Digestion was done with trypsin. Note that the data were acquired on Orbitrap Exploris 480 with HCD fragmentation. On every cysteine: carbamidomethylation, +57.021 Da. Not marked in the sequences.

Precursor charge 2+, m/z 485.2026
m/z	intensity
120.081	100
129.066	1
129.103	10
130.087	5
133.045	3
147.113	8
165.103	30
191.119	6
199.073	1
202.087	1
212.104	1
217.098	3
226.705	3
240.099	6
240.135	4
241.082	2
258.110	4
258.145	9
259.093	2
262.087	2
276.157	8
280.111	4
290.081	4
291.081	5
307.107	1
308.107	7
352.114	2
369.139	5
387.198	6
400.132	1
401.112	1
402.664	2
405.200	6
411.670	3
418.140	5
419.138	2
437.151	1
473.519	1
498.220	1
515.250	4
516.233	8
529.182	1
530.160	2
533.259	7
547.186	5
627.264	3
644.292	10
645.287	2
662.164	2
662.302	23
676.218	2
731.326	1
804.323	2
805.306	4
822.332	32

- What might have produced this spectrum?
  FCEQEEK
Posterior probability: 99%
Alternative assignments: n/a

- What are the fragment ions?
  immonium F at 120.081, y1-18 at 129.103, y1-17 at 130.087, immonium C(cam) at 133.045, y1 at 147.113, int(EQ-18) at 240.099, int(EE-18) at 241.082, int(EQ) at 258.110, y2-18 at 258.145, int(EE) at 259.093, int(CE-28) at 262.087, y2 at 276.157, a2 at 280.111, int(CE) at 290.081, b2 at 308.107, int(CEQ-18) at 400.132, y6-18^2 at 402.664, y3 at 405.200, y6^2 at 411.670, int(CEQ) at 418.140, b3-18 at 419.138, b3 at 437.151, y4-18 at 515.250, y4-17 at 516.233, y4 at 533.259, int(CEQE) at 547.186, y5-18 at 644.292, y5 at 662.302, y6-18 at 804.323, y6-17 at 805.306, y6 at 822.332

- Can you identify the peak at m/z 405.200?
  Assignment for m/z 405.200: y3, i.e. the last 3 residues (EEK), charge 1+.

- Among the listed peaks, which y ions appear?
  y1, y2, y3, y4, y5 and y6.

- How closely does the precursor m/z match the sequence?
  Against the calculated m/z of 485.2028, the error is -0.3 ppm.

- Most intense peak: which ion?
  The signal at m/z 120.081 corresponds to immonium F, namely the immonium ion of phenylalanine.